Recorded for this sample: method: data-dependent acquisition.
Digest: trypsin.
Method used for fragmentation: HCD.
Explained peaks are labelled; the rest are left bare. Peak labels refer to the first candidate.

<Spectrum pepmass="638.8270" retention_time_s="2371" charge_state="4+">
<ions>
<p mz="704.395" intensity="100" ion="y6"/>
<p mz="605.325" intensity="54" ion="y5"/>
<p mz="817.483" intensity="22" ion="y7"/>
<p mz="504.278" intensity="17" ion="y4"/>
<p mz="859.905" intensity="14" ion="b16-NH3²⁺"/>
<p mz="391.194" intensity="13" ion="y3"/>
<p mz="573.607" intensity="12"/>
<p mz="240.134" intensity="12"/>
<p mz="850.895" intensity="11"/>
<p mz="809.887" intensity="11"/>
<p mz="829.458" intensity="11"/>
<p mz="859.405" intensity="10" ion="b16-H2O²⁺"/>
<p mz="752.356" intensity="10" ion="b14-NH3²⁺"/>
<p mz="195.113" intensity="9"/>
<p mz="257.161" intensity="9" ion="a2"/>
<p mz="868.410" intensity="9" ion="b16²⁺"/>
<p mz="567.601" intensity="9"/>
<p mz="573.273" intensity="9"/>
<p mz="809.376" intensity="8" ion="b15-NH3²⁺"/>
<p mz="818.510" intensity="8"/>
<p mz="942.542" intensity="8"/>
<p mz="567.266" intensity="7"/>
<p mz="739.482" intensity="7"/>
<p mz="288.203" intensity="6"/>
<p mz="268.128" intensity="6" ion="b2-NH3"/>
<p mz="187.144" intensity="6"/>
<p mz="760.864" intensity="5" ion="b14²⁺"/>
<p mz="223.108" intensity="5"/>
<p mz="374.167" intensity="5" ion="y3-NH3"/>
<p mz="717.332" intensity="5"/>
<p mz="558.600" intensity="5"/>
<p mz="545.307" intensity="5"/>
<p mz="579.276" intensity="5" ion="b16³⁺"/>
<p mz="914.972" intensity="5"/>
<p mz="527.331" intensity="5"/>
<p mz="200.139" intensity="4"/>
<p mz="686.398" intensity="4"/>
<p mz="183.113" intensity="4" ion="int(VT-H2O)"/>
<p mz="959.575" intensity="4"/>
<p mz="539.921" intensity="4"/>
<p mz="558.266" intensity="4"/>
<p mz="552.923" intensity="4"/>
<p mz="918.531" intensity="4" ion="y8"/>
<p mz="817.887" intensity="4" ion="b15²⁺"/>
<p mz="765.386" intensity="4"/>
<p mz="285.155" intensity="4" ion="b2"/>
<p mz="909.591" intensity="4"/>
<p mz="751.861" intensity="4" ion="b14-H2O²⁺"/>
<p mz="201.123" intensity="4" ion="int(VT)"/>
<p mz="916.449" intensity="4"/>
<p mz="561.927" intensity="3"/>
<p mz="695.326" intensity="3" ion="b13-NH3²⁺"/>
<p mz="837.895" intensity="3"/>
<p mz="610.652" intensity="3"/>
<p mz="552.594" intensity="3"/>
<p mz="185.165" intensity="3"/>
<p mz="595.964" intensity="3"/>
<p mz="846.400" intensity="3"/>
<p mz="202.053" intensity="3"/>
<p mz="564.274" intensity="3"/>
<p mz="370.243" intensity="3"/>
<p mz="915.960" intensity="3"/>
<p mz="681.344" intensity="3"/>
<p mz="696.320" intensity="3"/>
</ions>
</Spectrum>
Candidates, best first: {"(cam)-QVSDGVAHIHASFNNTIVTITDR": 0.35, "other": 0.65}